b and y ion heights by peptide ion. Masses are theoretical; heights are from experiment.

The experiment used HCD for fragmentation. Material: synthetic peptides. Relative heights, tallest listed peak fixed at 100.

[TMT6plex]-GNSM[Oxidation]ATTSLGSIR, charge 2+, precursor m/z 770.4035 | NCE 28
175.119 [100%] y1;
287.192 [32%] b1;
401.235 [30%] b2;
488.267 [26%] b3;
733.420 [26%] y7;
545.341 [17%] y5;
432.257 [16%] y4;
632.373 [15%] y6;
905.505 [15%] y9;
834.468 [14%] y8;
288.203 [13%] y2;
635.302 [12%] b4;
706.339 [11%] b5;
807.387 [10%] b6;
995.467 [7%] b8;
1108.551 [7%] b9;
1252.604 [7%] b11;
1365.688 [7%] b12;
908.435 [6%] b7;
1253.615 [6%] y12;
1139.573 [5%] y11

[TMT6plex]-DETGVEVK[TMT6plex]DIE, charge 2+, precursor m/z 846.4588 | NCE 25
716.390 [100%] b9++;
772.932 [45%] b10++;
658.877 [14%] b8++;
345.197 [12%] b1;
474.240 [12%] b2;
832.498 [6%] y5;
860.420 [6%] b6;
575.287 [5%] b3;
731.377 [5%] b5;
733.429 [5%] y4;
961.540 [4%] y6;
1117.630 [3%] y8;
1218.678 [3%] y9;
632.309 [2%] b4;
959.488 [2%] b7;
1347.720 [2%] y10

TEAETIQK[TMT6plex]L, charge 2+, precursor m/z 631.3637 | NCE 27
617.418 [100%] y3;
489.360 [47%] y2;
831.550 [45%] y5;
730.502 [36%] y4;
231.098 [34%] b2;
302.135 [34%] b3;
565.816 [25%] b8++;
431.177 [24%] b4;
1031.630 [18%] y7;
960.593 [15%] y6;
532.225 [11%] b5;
645.309 [9%] b6

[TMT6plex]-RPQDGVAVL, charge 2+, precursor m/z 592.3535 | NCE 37
477.272 [100%] b7++;
363.708 [39%] b4++;
441.753 [37%] b6++;
526.806 [35%] b8++;
953.537 [23%] b7;
392.219 [13%] b5++;
231.170 [9%] y2;
882.500 [8%] b6;
386.271 [6%] b1;
132.102 [5%] y1;
726.410 [5%] b4;
783.431 [4%] b5;
1052.605 [3%] b8;
798.436 [1%] y8

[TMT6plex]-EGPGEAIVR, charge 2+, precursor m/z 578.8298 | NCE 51
699.351 [100%] b5;
175.119 [92%] y1;
359.213 [42%] b1;
570.308 [40%] b4;
416.234 [37%] b2;
770.388 [29%] b6;
458.309 [19%] y4;
798.447 [17%] y8;
274.187 [11%] y2;
741.425 [4%] y7;
387.271 [3%] y3;
513.287 [3%] b3;
644.373 [3%] y6;
587.351 [2%] y5

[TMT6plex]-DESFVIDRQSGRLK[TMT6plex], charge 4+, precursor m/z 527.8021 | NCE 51
561.272 [100%] b3;
474.240 [71%] b2;
345.197 [58%] b1;
376.276 [58%] y1;
708.340 [40%] b4;
489.360 [28%] y2;
807.409 [13%] b5;
358.563 [10%] y7+++;
459.290 [10%] y6++;
395.261 [5%] y5++;
882.502 [4%] y13++;
351.745 [3%] y4++;
537.341 [3%] y7++;
588.670 [3%] y13+++;
596.314 [3%] b8++;
703.859 [2%] b10++;
917.573 [2%] y6;
1035.520 [2%] b7;
540.616 [1%] b12+++;
732.370 [1%] b11++

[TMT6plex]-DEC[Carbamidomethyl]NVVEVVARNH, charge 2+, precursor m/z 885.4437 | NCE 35
156.077 [100%] y1;
345.197 [71%] b1;
1075.493 [50%] b7;
847.382 [28%] b5;
748.313 [27%] b4;
474.240 [25%] b2;
750.888 [25%] b11++;
807.909 [22%] b12++;
946.450 [19%] b6;
1425.690 [17%] y12;
923.506 [16%] y8;
1174.561 [15%] b8;
1614.811 [15%] b12;
695.395 [13%] y6;
596.326 [12%] y5;
270.120 [11%] y2;
634.270 [11%] b3;
1136.617 [10%] y10;
1296.648 [10%] y11;
497.258 [9%] y4

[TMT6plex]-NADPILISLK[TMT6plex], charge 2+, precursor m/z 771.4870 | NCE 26
530.277 [100%] b3;
1012.697 [56%] y7;
576.392 [17%] y3;
376.276 [13%] y1;
415.250 [8%] b2;
689.476 [8%] y4;
853.498 [8%] b6;
344.213 [7%] b1;
966.582 [7%] b7;
740.414 [6%] b5;
802.560 [6%] y5;
489.360 [5%] y2;
1127.724 [4%] y8;
1198.761 [3%] y9;
1053.614 [2%] b8;
1166.698 [2%] b9;
627.330 [1%] b4

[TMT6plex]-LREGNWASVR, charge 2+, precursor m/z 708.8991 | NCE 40
175.119 [100%] y1;
343.254 [39%] b1;
528.793 [20%] b7++;
789.400 [19%] y7;
918.443 [18%] y8;
493.274 [17%] b6++;
572.309 [16%] b8++;
1143.611 [12%] b8;
621.843 [10%] b9++;
799.462 [10%] b5;
400.235 [8%] b5++;
618.336 [7%] y5;
1056.579 [7%] b7;
274.187 [6%] y2;
985.542 [6%] b6;
361.219 [5%] y3;
432.257 [5%] y4;
499.355 [5%] b2;
685.419 [5%] b4;
628.398 [3%] b3;
1074.544 [2%] y9

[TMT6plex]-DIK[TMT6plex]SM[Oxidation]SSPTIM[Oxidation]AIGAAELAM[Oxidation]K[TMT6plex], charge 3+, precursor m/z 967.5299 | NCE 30
1035.571 [100%] y8;
376.276 [77%] y1;
876.967 [77%] b12++;
767.931 [62%] b10++;
841.449 [62%] b11++;
345.197 [46%] b1;
594.348 [46%] y3;
612.339 [46%] b7++;
707.432 [38%] y4;
711.389 [38%] b9++;
836.475 [38%] y5;
907.512 [38%] y6;
933.509 [38%] b13++;
523.311 [31%] y2;
978.549 [23%] y7;
997.539 [23%] b15++;
1097.579 [23%] b17++;
1148.655 [23%] y9;
1219.692 [23%] y10;
1223.671 [23%] b7;
568.823 [15%] b6++;
1534.855 [15%] b10;
660.865 [8%] b8++

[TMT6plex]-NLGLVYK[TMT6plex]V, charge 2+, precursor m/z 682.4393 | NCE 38
344.213 [100%] b1;
638.407 [75%] y3;
627.403 [73%] b4;
726.471 [66%] b5;
457.297 [50%] b2;
514.319 [50%] b3;
907.581 [48%] y6;
623.900 [44%] b7++;
475.344 [38%] y2;
737.476 [37%] y4;
889.534 [22%] b6;
1020.665 [21%] y7;
850.560 [14%] y5

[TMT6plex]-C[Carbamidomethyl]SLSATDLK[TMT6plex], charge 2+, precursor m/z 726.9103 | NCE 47
390.201 [100%] b1;
477.233 [83%] b2;
489.360 [68%] y2;
376.276 [62%] y1;
677.349 [37%] b4;
590.317 [36%] b3;
964.461 [19%] b7;
604.387 [11%] y3;
748.386 [7%] b5;
705.434 [6%] y4;
776.472 [5%] y5;
849.434 [5%] b6;
863.504 [5%] y6

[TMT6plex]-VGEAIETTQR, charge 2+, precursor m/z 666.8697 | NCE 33
175.119 [100%] y1;
1004.501 [98%] y9;
828.466 [87%] b6;
329.239 [83%] b1;
699.424 [72%] b5;
505.273 [70%] y4;
586.340 [70%] b4;
515.303 [68%] b3;
818.437 [46%] y7;
929.514 [33%] b7;
1158.620 [28%] b9;
1030.562 [19%] b8;
386.260 [17%] b2;
947.479 [15%] y8;
747.400 [14%] y6;
634.315 [13%] y5;
303.178 [12%] y2